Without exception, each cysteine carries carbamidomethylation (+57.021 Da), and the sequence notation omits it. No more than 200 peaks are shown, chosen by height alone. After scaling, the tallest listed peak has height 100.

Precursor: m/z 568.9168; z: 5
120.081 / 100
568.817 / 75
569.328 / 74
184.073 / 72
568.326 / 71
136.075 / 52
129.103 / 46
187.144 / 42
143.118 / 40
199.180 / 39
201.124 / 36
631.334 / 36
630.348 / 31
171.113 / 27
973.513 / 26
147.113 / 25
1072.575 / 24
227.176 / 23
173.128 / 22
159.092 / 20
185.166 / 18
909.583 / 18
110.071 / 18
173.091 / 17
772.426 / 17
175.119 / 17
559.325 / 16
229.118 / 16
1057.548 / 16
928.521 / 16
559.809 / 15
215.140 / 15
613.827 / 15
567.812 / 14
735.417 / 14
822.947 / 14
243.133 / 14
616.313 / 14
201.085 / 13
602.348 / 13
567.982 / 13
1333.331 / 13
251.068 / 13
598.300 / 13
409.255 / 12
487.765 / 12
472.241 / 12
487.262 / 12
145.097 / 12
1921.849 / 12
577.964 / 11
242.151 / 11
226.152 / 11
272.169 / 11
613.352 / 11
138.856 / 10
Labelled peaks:
- y1-H2O, 129.103
- a2, 145.097
- y1, 147.113
- b2, 173.091
- y8²⁺, 487.262
- y8²⁺+i, 487.765
- y5, 630.348
- y14²⁺, 772.426
- y15²⁺, 822.947
- y8, 973.513
- y9, 1072.575
Peptide: TALLDAAGVASLLTTAEAVVTEIPKEEK
How sure: very likely
Mods: none
Cleavages seen: 7 of 27
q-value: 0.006
Protein: 60 kDa heat shock protein, mitochondrial (Hspd1, P63038)
Position in protein: 527-554
Protein's organism: Mus musculus

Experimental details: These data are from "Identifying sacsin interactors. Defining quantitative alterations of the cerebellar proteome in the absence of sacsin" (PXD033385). The study covers Homo sapiens and Mus musculus. Sample details: strain: C57BL/6; material: cerebellum; genotype: wild type; extract: whole tissue lysate (8 M urea); method: Orbitrap Exploris 480. The sample was digested using trypsin. Fragmented using HCD.